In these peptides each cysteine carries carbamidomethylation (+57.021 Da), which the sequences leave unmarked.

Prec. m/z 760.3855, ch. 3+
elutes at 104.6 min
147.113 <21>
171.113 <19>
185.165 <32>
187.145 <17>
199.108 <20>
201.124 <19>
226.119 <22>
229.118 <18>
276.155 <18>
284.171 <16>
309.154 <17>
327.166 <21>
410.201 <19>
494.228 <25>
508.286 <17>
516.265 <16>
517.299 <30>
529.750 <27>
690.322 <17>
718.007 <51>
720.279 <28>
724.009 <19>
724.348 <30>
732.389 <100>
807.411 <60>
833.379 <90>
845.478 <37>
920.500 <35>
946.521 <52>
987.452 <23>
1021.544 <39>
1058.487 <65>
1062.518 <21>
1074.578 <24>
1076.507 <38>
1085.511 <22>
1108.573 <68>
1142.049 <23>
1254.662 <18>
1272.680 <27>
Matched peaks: 147.113 y1; 284.171 y2; 807.411 y7; 920.500 y8; 1021.544 y9; 1108.573 y10; 833.379 b8; 987.452 b10; 1058.487 b11; 529.750 b11++; 226.119 internal PGA
Ranking:
1) AADHVED(-h2o)LPGALSTLSDLHAHK: 20%
2) AAD(-h2o)HVEDLPGALSTLSDLHAHK: 10%
3) AADHVE(-h2o)DLPGALSTLSDLHAHK: 5%
Same sequence; the site is what is uncertain.

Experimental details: Sample origin: Rattus norvegicus. The sample: strain: Sprague-Dawley; material: liver; treatment: disulfiram; dose: 100 mg/kg body weight; medium: standard diet; time: 12 weeks. The proteins had been digested by trypsin. These are HCD spectra acquired on Q Exactive.